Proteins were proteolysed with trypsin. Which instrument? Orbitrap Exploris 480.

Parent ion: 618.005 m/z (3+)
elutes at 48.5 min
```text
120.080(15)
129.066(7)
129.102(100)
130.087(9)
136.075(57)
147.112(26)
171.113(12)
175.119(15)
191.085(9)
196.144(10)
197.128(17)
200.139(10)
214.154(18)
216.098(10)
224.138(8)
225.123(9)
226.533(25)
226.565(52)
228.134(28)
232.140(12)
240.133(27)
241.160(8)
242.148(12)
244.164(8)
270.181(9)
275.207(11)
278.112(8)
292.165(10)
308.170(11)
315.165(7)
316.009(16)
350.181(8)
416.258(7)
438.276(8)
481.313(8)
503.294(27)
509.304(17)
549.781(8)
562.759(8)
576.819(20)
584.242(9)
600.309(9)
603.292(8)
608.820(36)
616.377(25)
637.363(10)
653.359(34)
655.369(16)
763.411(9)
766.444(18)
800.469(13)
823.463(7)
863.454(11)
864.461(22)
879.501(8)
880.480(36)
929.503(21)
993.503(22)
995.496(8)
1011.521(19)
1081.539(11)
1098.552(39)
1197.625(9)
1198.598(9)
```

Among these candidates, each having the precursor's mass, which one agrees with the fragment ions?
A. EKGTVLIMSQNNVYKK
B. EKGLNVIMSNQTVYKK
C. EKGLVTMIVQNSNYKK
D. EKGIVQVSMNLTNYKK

Best fit: D
For the b and y ions, the match counts are 4 for A, 8 for B, 4 for C and 12 for D.

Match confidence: almost certain
Explained peaks: y1-H2O (129.102), y1-NH3 (130.087), Imm-Y (136.075), y1 (147.112), b2-H2O (240.133), int. GIV (270.181), y2 (275.207), b3 (315.165), y3 (438.276), b5-H2O (509.304), y9++ (549.781), b6-H2O (637.363), y5 (653.359), b6 (655.369), y6 (766.444), b8-H2O (823.463), y7-NH3 (863.454), y7 (880.480), y8-H2O (993.503), y8 (1011.521), y9-NH3 (1081.539), y9 (1098.552), y10 (1197.625)